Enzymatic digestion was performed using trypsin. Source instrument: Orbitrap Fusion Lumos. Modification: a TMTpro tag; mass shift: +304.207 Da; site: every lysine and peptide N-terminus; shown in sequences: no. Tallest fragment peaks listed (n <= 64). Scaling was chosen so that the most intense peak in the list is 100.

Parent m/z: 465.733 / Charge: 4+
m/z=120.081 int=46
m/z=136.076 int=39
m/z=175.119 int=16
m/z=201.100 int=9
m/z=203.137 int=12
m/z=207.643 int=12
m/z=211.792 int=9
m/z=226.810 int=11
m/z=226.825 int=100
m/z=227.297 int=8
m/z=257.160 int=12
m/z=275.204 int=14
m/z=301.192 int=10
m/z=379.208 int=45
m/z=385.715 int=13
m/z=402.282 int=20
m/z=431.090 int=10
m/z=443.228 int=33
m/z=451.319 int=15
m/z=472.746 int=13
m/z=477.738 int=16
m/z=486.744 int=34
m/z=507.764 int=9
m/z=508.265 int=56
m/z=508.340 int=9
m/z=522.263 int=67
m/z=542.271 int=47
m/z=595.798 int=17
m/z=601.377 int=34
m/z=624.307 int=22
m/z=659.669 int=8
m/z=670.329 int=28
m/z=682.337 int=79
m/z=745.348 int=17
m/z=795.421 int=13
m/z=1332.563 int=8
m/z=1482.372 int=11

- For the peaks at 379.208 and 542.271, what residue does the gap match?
  Between the peaks lies a gap of 163.063, matching tyrosine (Y), for which the residue mass is 163.063.

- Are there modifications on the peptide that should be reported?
  No modification to report.

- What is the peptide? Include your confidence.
  RHGDDSAFGAYFGR
How sure: confident
Competing matches: n/a

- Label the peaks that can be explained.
  imm. F 120.081 | imm. Y 136.076 | y1 175.119 | y3 379.208 | b4^2 385.715 | b5^2 443.228 | b6-H2O^2 477.738 | b6^2 486.744 | b7^2 522.263 | y4 542.271 | b8^2 595.798 | b9^2 624.307 | y6 670.329